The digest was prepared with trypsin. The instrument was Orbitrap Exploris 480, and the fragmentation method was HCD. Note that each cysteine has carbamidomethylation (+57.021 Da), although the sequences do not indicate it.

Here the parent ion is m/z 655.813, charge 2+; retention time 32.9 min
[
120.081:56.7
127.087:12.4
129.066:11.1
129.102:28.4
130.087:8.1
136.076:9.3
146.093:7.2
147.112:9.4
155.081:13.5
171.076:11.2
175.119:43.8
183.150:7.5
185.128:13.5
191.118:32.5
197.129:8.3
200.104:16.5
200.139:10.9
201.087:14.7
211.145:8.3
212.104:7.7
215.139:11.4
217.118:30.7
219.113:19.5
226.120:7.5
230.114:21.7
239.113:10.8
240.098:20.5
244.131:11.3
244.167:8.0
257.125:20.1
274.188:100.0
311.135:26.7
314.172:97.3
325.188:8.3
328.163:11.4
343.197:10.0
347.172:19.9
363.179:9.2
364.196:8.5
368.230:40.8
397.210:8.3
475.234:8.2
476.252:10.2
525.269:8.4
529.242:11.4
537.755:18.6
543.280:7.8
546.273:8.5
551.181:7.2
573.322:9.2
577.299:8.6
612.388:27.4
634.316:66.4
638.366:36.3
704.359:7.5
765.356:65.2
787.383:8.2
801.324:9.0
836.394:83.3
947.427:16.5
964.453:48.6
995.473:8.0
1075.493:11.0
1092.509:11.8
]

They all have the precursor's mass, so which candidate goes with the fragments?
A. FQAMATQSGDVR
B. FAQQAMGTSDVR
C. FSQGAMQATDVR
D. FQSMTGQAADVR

B. Per candidate, the matched b and y ions number 4 for A, 13 for B, 2 for C and 2 for D.

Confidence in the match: near certain, 99%
What each peak is: 175.119 (y1); 274.188 (y2); 476.252 (y4); 577.299 (y5); 634.316 (y6); 765.356 (y7); 836.394 (y8); 964.453 (y9); 1092.509 (y10); 219.113 (b2); 347.172 (b3); 475.234 (b4); 546.273 (b5); 947.427 (y9-NH3); 1075.493 (y10-NH3); 537.755 (y10-H2O^2); 529.242 (b5-NH3); 191.118 (a2); 200.104 (internal AQ); 257.125 (internal QQ); 328.163 (internal AQQ); 120.081 (F immonium)